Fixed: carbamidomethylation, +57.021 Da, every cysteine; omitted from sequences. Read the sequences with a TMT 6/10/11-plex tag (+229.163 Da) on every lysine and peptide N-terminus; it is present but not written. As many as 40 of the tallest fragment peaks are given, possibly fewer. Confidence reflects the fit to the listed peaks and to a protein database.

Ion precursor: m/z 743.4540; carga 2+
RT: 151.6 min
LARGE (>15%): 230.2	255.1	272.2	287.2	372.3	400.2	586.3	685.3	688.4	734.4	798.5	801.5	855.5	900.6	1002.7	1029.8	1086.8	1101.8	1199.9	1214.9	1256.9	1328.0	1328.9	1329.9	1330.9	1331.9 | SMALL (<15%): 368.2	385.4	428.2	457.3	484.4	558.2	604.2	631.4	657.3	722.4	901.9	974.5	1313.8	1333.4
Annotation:
272.2  y2 +PR
385.4  y3 +L
484.4  y4 +V
631.4  y5 +F
688.4  y6 +G
801.5  y7 +L
900.6  y8 +V
1029.8  y9 +E
1086.8  y10 +G
1199.9  y11 +I
287.2  b1 +G
400.2  b2 +I
457.3  b3 +G
586.3  b4 +E
685.3  b5 +V
798.5  b6 +L
855.5  b7 +G
1002.7  b8 +F
1101.8  b9 +V
1214.9  b10 +L
255.1  y2-NH3
368.2  y3-NH3
372.3  a2
558.2  a4
657.3  a5
974.5  a8
734.4  parent-H2O++
Best hit: GIGEVLGFVLPR, 0.99
Theoretical neutral mass: 1484.8918 Da
Matched intensity: 75%
Source protein: Uncharacterized protein (PAPYR_7483, A0ABQ8UD57)
Residues: 1105-1116
Species: Paratrimastix pyriformis
Precursor neutral mass: 1484.893 Da
Order not shown by the fragments: P11-R12

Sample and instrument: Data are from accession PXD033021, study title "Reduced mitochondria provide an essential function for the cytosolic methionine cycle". The sample material stems from Paratrimastix pyriformis. The sample: material: cells; tmt channels: differential centrifugation subcellular fractions (LOPIT). Digestion: trypsin. Acquisition details: instrument Orbitrap Fusion, fragmentation CID. Low-resolution MS/MS; allow 0.5 m/z on fragment masses.